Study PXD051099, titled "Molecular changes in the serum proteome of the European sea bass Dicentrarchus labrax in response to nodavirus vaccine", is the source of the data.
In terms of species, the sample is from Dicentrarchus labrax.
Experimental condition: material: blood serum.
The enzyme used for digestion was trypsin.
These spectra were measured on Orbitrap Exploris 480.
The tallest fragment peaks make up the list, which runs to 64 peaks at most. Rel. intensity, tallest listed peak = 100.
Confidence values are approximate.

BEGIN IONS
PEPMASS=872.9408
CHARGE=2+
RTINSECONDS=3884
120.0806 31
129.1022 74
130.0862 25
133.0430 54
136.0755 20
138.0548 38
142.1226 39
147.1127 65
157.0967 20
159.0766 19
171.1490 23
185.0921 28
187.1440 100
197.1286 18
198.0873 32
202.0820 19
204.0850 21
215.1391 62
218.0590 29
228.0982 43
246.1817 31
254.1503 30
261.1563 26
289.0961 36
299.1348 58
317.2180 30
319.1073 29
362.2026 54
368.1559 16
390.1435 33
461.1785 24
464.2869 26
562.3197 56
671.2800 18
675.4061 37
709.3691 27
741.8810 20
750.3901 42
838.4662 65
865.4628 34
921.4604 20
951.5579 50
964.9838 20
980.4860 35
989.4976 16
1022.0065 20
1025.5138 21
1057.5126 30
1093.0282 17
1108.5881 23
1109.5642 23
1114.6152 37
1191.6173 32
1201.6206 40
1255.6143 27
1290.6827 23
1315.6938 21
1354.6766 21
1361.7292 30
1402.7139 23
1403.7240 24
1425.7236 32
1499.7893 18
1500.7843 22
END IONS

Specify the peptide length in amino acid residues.
Residues: 16.

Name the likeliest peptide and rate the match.
ASSPSNSYLYLSITNK (0.99)

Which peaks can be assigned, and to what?
129.1022 is y1-H2O, 147.1127 is y1, 838.4662 is y7, 299.1348 is int PSN, 562.3197 is y5, 362.2026 is y3, 951.5579 is y8, 228.0982 is b3-H2O, 750.3901 is y13++, 1114.6152 is y9, 675.4061 is y6, 261.1563 is y2, 130.0862 is y1-NH3, 1403.7240 is y12 iso1, 1402.7139 is y12, 1500.7843 is y13 iso1, 1315.6938 is y11, 136.0755 is immonium Y, 741.8810 is y13-NH3++, 159.0766 is b2, 1499.7893 is y13

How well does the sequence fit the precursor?
A theoretical m/z of 872.9412 puts the error at -0.5 ppm.